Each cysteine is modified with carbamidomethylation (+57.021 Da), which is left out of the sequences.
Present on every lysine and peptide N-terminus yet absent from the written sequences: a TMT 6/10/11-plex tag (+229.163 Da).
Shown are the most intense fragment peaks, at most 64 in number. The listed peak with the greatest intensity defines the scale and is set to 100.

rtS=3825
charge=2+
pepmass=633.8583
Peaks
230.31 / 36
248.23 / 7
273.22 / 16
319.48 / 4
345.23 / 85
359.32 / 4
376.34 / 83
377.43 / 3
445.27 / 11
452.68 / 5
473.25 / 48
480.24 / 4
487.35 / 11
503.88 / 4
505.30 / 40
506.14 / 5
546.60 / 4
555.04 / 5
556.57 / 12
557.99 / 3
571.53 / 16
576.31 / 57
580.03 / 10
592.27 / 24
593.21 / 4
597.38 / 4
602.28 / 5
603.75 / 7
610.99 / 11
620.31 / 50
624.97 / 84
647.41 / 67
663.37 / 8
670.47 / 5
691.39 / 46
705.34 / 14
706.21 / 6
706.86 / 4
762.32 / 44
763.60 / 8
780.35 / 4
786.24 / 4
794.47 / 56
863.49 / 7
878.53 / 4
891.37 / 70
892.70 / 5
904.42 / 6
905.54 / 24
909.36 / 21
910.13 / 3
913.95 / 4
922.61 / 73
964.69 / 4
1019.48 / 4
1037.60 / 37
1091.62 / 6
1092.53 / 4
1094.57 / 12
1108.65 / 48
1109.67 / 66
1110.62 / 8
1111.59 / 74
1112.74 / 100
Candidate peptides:
#1 DQFAAEK (0.99)
Calculated monoisotopic mass: 1265.7021 Da
Explained intensity: 60%
Backbone bonds with an ion: 6 of 6
Source protein: Chromo domain-containing protein (PAPYR_5043, A0ABQ8UIE8)
Protein's organism: Paratrimastix pyriformis
Residues the ladder does not order: none
Peak assignments:
b1	345.23
precursor-H2O²⁺	624.97
y1	376.34
y6	922.61
b6	891.37
y4	647.41
y3	576.31
y5	794.47
b3	620.31
b2	473.25
b4	691.39
b5	762.32
y2	505.30
a3	592.27
y6-NH3	905.54
y2-H2O	487.35
a2	445.27
a4	663.37
a6	863.49
y6-H2O	904.42
b3-H2O	602.28
y2 isotope	506.14
y1-NH3	359.32
y1 isotope	377.43

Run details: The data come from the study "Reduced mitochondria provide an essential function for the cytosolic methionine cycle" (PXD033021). The origin of the sample is Paratrimastix pyriformis. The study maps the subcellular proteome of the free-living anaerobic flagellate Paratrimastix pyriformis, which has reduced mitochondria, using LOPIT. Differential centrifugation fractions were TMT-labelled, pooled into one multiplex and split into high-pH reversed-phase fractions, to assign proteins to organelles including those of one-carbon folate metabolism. Sample conditions: material: cells; tmt channels: differential centrifugation subcellular fractions (LOPIT). The protein sample was treated with trypsin for digestion. Run on Orbitrap Fusion, fragmented with CID. MS2 resolution: low (0.5 m/z tolerance).